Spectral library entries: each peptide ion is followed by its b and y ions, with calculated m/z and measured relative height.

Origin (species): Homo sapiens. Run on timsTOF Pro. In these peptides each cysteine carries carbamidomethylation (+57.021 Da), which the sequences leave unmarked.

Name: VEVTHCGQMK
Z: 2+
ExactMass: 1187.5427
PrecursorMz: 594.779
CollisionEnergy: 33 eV
mz_values: [429.234,623.264,726.324,760.323,861.371,911.404,960.439,1089.482]
intensity_values: [90.4,69.1,100.0,67.0,91.5,30.9,67.0,54.2]
ion: ["b4","y5","b6","y6","y7","b8","y8","y9"]

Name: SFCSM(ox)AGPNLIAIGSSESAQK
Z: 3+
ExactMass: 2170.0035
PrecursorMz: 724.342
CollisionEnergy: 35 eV
mz_values: [562.283,700.243,707.880,793.369,906.453,977.490,1081.444]
intensity_values: [94.6,100.0,90.4,70.2,60.6,66.0,74.5]
ion: ["y5","b6","y14^2","y8","y9","y10","b10"]

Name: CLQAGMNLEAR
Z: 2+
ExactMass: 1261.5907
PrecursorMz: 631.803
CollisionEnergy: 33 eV
mz_values: [375.199,402.181,790.388,861.425,888.407,989.483]
intensity_values: [100.0,43.6,94.7,53.2,63.8,70.2]
ion: ["y3","b3","y7","y8","b8","y9"]

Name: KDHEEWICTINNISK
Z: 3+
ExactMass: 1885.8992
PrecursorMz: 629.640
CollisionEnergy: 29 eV
mz_values: [347.229,381.188,469.722,510.231,575.315,600.261,639.273,688.399,789.446,825.353,938.437,949.477,1062.561,1098.467]
intensity_values: [43.2,54.2,72.6,45.8,61.0,40.0,26.3,31.1,100.0,43.2,15.3,34.2,14.2,25.3]
ion: ["y3","b3","b7^2","b4","y5","b9^2","b5","y6","y7","b6","b7","y8","y9","b8"]

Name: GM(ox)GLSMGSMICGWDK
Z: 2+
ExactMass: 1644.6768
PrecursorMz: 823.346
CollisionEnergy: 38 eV
mz_values: [205.064,262.086,262.140,375.170,505.241,593.242,650.264,665.271,737.296,778.355,868.336,909.396,996.428,1053.449,1184.490,1198.472,1271.522,1384.606,1441.627]
intensity_values: [46.0,100.0,37.9,59.6,38.5,52.2,33.5,74.5,55.3,44.1,67.7,36.6,87.6,40.4,25.5,8.1,68.9,26.1,61.5]
ion: ["b2","b3","y2","b4","y4","b6","b7","y5","b8","y6","b9","y7","y8","y9","y10","b12","y11","y12","y13"]

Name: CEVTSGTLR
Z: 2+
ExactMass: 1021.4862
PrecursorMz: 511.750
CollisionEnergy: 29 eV
mz_values: [389.149,533.304,634.352,733.420,848.382]
intensity_values: [60.2,48.9,100.0,19.3,38.1]
ion: ["b3","y5","y6","y7","b8"]

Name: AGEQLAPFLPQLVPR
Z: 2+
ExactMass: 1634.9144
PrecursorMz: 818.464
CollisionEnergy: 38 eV
mz_values: [258.108,272.172,386.167,499.251,570.288,709.436,814.409,822.520,927.493,1066.641,1137.678,1152.605]
intensity_values: [38.3,12.2,54.4,40.6,31.1,100.0,48.3,5.0,52.8,53.9,67.2,61.7]
ion: ["b3","y2","b4","b5","b6","y6","b8","y7","b9","y9","y10","b11"]

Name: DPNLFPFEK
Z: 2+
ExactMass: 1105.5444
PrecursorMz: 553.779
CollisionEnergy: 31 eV
mz_values: [276.155,423.224,440.214,520.277,587.282,667.345,780.429,894.472]
intensity_values: [97.7,47.7,79.1,100.0,43.0,90.7,10.5,60.4]
ion: ["y2","y3","b4","y4","b5","y5","y6","y7"]

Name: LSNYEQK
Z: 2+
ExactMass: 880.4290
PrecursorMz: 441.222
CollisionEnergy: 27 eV
mz_values: [275.171,404.214,567.277,681.320,735.331,768.352]
intensity_values: [51.5,58.7,52.1,42.5,46.7,100.0]
ion: ["y2","y3","y4","y5","b6","y6"]

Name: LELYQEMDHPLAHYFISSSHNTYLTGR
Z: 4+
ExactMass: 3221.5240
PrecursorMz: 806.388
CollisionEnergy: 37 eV
mz_values: [232.140,243.134,356.218,609.336,668.336,710.383,741.870,776.383,789.375,823.402,824.426,891.932,927.450,944.440,961.485,1000.982,1032.519,1101.048,1158.561,1288.603,1335.665,1352.632]
intensity_values: [55.7,43.0,31.2,100.0,23.7,9.6,45.6,39.5,4.8,32.9,29.8,49.1,37.7,37.3,14.9,64.5,36.0,27.2,36.8,51.3,15.4,34.6]
ion: ["y2","b2","b3","y5","y12^2","y6","y13^2","b6","b13^2","y14^2","y7","y15^2","y16^2","b15^2","y8","b16^2","y18^2","y19^2","y20^2","y22^2","y12","y23^2"]

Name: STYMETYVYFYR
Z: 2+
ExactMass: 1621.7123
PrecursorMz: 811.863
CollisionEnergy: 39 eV
mz_values: [747.382,910.446,1011.493,1140.536,1271.577]
intensity_values: [100.0,84.5,69.9,50.5,65.0]
ion: ["y5","y6","y7","y8","y9"]

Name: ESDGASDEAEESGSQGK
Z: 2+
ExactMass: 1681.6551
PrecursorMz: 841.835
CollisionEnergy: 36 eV
mz_values: [389.130,460.167,476.246,563.278,662.226,692.321,791.269,821.364,892.401,991.349,1021.443,1136.470,1223.502,1294.539,1351.561,1466.588]
intensity_values: [30.8,70.6,47.6,42.0,100.0,60.2,80.4,50.3,55.2,45.5,39.9,49.0,48.2,32.2,36.4,35.0]
ion: ["b4","b5","y5","y6","b7","y7","b8","y8","y9","b10","y10","y11","y12","y13","y14","y15"]

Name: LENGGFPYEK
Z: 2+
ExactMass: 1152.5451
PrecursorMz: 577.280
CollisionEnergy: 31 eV
mz_values: [276.155,536.271,618.288,683.340,740.361,797.383,911.426,1040.468]
intensity_values: [84.5,48.2,50.0,64.6,69.1,100.0,99.1,41.8]
ion: ["y2","y4","b6","y5","y6","y7","y8","y9"]

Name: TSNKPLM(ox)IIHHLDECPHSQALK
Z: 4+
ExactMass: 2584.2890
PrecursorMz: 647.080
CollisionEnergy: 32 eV
mz_values: [260.197,331.234,390.722,431.225,459.293,528.278,535.258,546.325,576.316,592.772,641.362,649.314,683.383,701.387,717.843,780.436,786.373,788.397,842.915,899.457,901.481,903.437,940.467,972.975,1014.565,1029.517,1069.510,1078.043,1151.624,1184.536,1297.620,1434.679]
intensity_values: [51.1,47.2,91.1,20.0,87.2,43.3,91.7,34.4,17.2,71.1,62.2,55.6,63.9,69.4,42.8,100.0,64.5,36.7,42.8,48.3,45.6,51.1,25.0,57.2,26.7,32.2,27.8,53.3,26.7,55.0,12.8,17.8]
ion: ["y2","y3","y7^2","b4","y4","b5","y9^2","y5","b10^2","y10^2","b6","y11^2","y6","b12^2","y12^2","y7","y13^2","b7","y14^2","y15^2","b8","b15^2","y8","y16^2","b9","y17^2","y9","y18^2","b10","y10","y11","y12"]